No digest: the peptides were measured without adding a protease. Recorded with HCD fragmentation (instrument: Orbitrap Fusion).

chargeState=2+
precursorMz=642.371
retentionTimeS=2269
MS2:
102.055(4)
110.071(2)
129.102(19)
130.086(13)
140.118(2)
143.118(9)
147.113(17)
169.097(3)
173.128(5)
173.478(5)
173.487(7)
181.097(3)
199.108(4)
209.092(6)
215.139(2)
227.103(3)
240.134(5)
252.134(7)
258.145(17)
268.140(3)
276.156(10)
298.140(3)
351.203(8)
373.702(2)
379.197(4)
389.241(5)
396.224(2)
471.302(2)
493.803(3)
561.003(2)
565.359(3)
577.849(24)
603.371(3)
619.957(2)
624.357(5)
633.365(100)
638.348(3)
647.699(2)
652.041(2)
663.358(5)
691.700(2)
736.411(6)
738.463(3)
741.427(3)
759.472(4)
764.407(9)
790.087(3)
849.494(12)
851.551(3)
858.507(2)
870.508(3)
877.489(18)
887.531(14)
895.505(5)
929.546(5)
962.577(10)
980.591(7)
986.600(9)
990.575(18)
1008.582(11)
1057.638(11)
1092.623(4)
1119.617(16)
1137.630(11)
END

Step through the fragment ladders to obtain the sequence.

The precursor ion (m/z 642.371, charge 2+) has a neutral mass of 1282.727 Da.

y series, read from the C-terminus, beginning at water plus a proton (19.018):
y1 147.113: +128.095 = K
y2 276.156: +129.043 = E
y3 389.241: +113.085 = L/I
y5 603.371: +214.130 = a mass that would fit L/I + T
y6 759.472: +156.101 = R
y7 887.531: +128.059 = Q
y8 986.600: +99.069 = V
y9 1057.638: +71.038 = A
Interval from the last y ion to the full peptide (MH+): 226.10 = a mass that would fit E + P

Here is the b series, read from the N-terminus and starting from a proton (1.007):
b2 227.103: +226.096 = a mass that would fit E + P
b3 298.140: +71.037 = A
b ion 895.505: +597.365 = residues not identified by this step
b ion 1008.582: +113.077 = L/I
b ion 1137.630: +129.048 = E
Mass difference, last b ion to MH+ minus H2O: 128.09 = K

Reading, N- to C-terminus: <226.096>AVQR<214.130>LEK (unresolved stretches are given as masses). Any L could be I.

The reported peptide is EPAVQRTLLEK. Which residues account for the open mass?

- EP: calculated 226.095, observed 226.096
- TL: calculated 214.132, observed 214.130
Peptide mass: 1282.725 Da (calculated).

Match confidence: almost certain, 99%
Fragment assignments:
147.11	y1
276.16	y2
389.24	y3
603.37	y5
759.47	y6
887.53	y7
986.60	y8
493.80	y8^2+
1057.64	y9
577.85	y10^2+
227.10	b2
298.14	b3
895.51	b8
1008.58	b9
1137.63	b10
129.10	y1-18
130.09	y1-17
258.15	y2-18
870.51	y7-17
209.09	b2-18
379.20	b4-18
663.36	b6-18
764.41	b7-18
877.49	b8-18
990.58	b9-18
1119.62	b10-18
102.06	a1
199.11	a2
980.59	a9
633.37	parent-18^2+
169.10	int PA
215.14	int TL
396.22	int PAVQ